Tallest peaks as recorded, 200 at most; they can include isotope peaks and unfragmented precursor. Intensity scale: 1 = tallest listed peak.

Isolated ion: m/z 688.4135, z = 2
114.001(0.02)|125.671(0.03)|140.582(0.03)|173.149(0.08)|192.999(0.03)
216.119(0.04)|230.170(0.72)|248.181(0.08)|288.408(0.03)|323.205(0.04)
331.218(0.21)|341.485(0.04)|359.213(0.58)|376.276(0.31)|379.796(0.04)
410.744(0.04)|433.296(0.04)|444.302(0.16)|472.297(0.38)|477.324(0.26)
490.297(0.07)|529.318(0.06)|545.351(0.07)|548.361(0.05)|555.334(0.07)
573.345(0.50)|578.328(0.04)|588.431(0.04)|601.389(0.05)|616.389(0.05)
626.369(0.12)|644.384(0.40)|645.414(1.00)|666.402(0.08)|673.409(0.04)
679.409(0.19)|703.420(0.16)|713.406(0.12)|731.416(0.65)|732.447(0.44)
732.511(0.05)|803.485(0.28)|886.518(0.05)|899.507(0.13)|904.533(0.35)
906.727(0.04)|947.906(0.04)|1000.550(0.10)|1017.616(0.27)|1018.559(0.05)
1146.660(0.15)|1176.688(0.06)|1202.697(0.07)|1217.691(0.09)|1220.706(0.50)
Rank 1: (+229.16)-ELTASPATK(+229.16)
Confidence: 99%
Monoisotopic mass: 1374.8124 Da; Precursor error: +0.0 ppm; Explained intensity: 80%; Cleavages seen: 8 of 8; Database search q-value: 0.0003; Protein's organism: Canis lupus; Measured neutral mass: 1374.812 Da; Residues the ladder does not order: none
Fragment matches: 376.276 is y_1, 477.324 is y_2, 548.361 is y_3, 645.414 is y_4, 732.447 is y_5, 803.485 is y_6, 904.533 is y_7, 1017.616 is y_8, 359.213 is b_1, 472.297 is b_2, 573.345 is b_3, 644.384 is b_4, 731.416 is b_5, 899.507 is b_7, 1000.550 is b_8, 886.518 is y_7-H2O, 555.334 is b_3-H2O, 626.369 is b_4-H2O, 713.406 is b_5-H2O, 331.218 is a_1, 444.302 is a_2, 545.351 is a_3, 616.389 is a_4, 703.420 is a_5, 679.409 is parent-H2O(2+), 230.170 is tag ion

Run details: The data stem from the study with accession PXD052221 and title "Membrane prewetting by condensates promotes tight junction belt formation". Sample species: Canis lupus familiaris. Sample details: strain: MDCK-II. Peptides were generated by digestion with trypsin. Mass spectrometer: Orbitrap Fusion Lumos.